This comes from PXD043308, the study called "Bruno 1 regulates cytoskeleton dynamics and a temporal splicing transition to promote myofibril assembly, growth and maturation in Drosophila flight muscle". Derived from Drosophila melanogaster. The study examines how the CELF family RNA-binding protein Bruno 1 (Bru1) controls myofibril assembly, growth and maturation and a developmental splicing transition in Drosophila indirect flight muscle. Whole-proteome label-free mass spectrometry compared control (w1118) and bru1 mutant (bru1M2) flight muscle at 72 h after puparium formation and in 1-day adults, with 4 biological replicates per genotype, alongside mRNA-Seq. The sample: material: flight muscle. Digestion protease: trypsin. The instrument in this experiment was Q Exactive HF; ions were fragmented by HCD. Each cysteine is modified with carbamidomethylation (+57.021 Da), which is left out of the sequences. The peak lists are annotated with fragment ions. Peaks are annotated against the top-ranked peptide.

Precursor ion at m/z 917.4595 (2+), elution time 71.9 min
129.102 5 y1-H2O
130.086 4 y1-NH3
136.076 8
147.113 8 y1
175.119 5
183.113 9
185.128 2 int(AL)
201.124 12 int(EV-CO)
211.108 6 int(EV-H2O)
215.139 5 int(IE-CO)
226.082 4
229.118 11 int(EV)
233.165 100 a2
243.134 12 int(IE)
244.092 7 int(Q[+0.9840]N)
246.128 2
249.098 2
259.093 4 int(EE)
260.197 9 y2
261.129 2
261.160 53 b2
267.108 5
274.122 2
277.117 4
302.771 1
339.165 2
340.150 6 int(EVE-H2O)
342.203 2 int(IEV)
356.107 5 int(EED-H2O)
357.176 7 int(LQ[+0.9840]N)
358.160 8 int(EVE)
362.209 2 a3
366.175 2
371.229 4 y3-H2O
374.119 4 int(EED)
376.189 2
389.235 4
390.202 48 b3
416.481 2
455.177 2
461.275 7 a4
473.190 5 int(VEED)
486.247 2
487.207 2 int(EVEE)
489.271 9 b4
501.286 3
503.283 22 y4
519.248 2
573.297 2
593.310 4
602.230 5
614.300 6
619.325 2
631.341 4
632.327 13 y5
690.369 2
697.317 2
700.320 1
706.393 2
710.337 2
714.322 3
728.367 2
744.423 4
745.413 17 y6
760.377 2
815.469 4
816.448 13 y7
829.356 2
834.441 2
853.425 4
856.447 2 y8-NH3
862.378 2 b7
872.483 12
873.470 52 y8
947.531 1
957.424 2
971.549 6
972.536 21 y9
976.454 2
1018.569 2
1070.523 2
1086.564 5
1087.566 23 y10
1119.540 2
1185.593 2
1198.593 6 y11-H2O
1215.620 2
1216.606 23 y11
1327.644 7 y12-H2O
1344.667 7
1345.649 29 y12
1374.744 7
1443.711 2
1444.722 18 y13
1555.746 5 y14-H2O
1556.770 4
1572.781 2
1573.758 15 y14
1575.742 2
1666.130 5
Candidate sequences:
- FIEVEEDVGALQ[+0.9840]NELK: very strong, 98%
Monoisotopic mass: 1832.9044 Da | Precursor mass error: +0.0 ppm | Protein: RH03361p (TpnC4, Q8SZM6) | Organism: Drosophila melanogaster | Order taken from the database: F1-I2, N13-E14